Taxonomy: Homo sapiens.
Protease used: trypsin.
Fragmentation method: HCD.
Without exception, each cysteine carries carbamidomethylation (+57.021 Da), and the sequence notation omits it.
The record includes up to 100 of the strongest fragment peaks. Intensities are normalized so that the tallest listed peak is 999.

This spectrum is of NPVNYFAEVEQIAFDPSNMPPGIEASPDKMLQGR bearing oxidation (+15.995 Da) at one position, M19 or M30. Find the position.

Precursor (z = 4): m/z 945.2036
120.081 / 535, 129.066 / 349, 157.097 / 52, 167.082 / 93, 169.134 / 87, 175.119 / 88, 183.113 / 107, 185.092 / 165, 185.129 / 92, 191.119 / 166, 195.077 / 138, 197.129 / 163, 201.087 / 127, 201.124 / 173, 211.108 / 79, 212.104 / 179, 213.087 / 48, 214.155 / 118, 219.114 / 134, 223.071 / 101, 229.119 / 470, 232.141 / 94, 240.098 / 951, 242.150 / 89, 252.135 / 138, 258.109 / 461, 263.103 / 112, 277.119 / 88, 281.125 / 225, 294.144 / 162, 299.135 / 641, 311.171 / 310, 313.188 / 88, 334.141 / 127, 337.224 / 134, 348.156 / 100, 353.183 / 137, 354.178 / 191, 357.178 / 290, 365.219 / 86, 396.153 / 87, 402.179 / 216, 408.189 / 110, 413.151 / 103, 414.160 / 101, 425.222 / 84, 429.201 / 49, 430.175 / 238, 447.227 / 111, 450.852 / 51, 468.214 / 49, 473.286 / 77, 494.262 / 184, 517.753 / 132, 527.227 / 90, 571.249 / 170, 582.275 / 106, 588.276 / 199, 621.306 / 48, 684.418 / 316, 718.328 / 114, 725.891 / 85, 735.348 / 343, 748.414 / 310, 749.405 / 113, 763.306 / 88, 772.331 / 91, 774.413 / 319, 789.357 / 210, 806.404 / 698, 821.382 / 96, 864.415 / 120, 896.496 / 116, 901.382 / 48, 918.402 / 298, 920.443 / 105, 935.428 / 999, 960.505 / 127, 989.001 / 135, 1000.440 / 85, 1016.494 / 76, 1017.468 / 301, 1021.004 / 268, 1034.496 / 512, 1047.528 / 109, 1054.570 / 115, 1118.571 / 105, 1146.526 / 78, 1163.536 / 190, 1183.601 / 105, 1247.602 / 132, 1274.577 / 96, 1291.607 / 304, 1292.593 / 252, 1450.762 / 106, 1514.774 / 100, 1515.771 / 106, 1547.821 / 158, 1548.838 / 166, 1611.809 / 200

Modified at M30: NPVNYFAEVEQIAFDPSNMPPGIEASPDKM(ox)LQGR. Localization to M30 is in line with y6 at 748.414, y15^2 at 806.404 and y15 at 1611.809; localization to M19 is not.

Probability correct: 0.99
Assigned peaks: 120.081 Imm-F, 157.097 int. PS-CO, 167.082 int. PS-H2O, 169.134 int. PV-CO, 175.119 y1, 185.092 int. PS, 185.129 int. IA, 191.119 int. FA-CO, 195.077 b2-NH3, 197.129 int. PV, 201.087 int. AE, 201.124 int. EV-CO, 211.108 int. EV-H2O, 212.104 b2, 213.087 int. DP, 214.155 int. QI-CO, 219.114 int. FA, 229.119 int. EV, 232.141 y2, 240.098 int. EQ-H2O, 242.150 int. QI, 252.135 int. PPG, 258.109 int. EQ, 263.103 int. FD, 281.125 int. PSN-H2O, 294.144 b3-NH3, 299.135 int. PSN, 311.171 b3, 313.188 int. QIA, 334.141 int. AFD, 348.156 int. FAE, 357.178 int. VEQ, 365.219 int. PPGI, 408.189 b4-NH3, 414.160 int. DPSN, 425.222 b4, 429.201 int. AEVE, 430.175 int. PSNM, 447.227 int. FAEV, 473.286 y4, 494.262 int. PPGIE, 527.227 int. PSNMP, 571.249 b5-NH3, 588.276 b5, 621.306 int. PVNYF, 684.418 y6-CH4SO, 718.328 b6-NH3, 735.348 b6, 748.414 y6, 774.413 y15-CH4SO^2, 789.357 b7-NH3, 806.404 y15^2, 896.496 y8-CH4SO, 918.402 b8-NH3, 920.443 y17-NH3^2, 935.428 b8, 960.505 y8, 989.001 y19-CH4SO^2, 1016.494 b9-H2O, 1017.468 b9-NH3, 1021.004 y19^2, 1034.496 b9, 1047.528 y9, 1054.570 y10-CH4SO, 1118.571 y10, 1146.526 b10-NH3, 1163.536 b10, 1247.602 y11, 1274.577 b11-NH3, 1291.607 b11, 1450.762 y14-CH4SO, 1514.774 y14, 1515.771 y14 13C, 1547.821 y15-CH4SO, 1611.809 y15